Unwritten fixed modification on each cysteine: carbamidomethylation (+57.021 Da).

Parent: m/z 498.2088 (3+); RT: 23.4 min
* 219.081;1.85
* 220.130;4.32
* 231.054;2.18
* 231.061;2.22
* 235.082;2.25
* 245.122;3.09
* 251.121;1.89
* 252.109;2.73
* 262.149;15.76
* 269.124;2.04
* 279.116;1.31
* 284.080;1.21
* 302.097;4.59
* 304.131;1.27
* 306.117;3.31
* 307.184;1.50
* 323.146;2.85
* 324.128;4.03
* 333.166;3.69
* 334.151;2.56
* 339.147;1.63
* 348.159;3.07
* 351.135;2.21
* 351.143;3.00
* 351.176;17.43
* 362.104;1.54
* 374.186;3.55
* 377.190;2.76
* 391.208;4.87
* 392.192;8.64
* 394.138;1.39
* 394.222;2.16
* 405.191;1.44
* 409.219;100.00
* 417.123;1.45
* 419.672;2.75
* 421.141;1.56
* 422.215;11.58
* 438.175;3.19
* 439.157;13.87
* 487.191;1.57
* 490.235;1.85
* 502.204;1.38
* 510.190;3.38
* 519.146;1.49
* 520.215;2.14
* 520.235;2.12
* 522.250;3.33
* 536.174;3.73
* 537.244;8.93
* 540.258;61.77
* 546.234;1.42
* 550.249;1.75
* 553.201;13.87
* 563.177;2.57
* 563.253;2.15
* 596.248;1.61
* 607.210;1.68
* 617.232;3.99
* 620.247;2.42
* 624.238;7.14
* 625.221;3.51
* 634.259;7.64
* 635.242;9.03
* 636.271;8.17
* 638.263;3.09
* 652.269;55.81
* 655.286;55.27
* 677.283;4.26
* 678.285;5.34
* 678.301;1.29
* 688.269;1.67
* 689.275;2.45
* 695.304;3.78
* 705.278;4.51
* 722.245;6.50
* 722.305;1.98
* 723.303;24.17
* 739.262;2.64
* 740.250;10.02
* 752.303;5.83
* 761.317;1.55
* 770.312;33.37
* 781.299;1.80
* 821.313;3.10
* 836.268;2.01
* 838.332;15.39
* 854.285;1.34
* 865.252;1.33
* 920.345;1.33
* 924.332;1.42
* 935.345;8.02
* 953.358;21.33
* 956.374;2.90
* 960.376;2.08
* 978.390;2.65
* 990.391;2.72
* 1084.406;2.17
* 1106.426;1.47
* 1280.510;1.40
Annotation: 409.219: y3+, 540.258: y4+, 652.269: b6+, 655.286: y5+, 770.312: y6+, 723.303: b7+, 953.358: b9+, 351.176: b3+, 262.149: y2+, 838.332: b8+, 439.157: HADD internal, 422.215: b4+, 635.242: b6-NH3+, 537.244: b5+, 392.192: y3-NH3+, 935.345: b9-H2O+, 634.259: b6-H2O+, 752.303: y6-H2O+, 391.208: y3-H2O+, 302.097: ADD internal, 324.128: HAD internal, 333.166: b3-H2O+, 522.250: y4-H2O+, 438.175: NHAD internal, 821.313: b8-NH3+, 245.122: y2-NH3+, 638.263: y5-NH3+, 956.374: y8+, 323.146: NHA internal, 419.672: b8++, 252.109: NH internal, 334.151: b3-NH3+, 231.061: DD internal, 1084.406: b10+, 394.222: a4+, 520.215: b5-NH3+, 269.124: b5++, 251.121: MF-CO internal, 688.269: y12-H2O++, 417.123: DDAD internal, 405.191: b4-NH3+, 279.116: MF internal
Sequence: VNHADDADDMFSR
Chance of being right: 0.99
Share of listed intensity explained: 76% | Cleavages seen: 9 of 12 | Source protein: DNA gyrase subunit B (gyrB, B8GXQ0) | Location: 769-781 | Measured neutral mass: 1491.605 Da

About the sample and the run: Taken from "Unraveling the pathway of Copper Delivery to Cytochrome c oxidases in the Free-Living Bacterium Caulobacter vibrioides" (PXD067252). In terms of species, the sample is from Caulobacter vibrioides NA1000. The sample: strain: NA1000; material: whole cells. Enzyme used for proteolysis: trypsin. The data come from timsTOF Pro.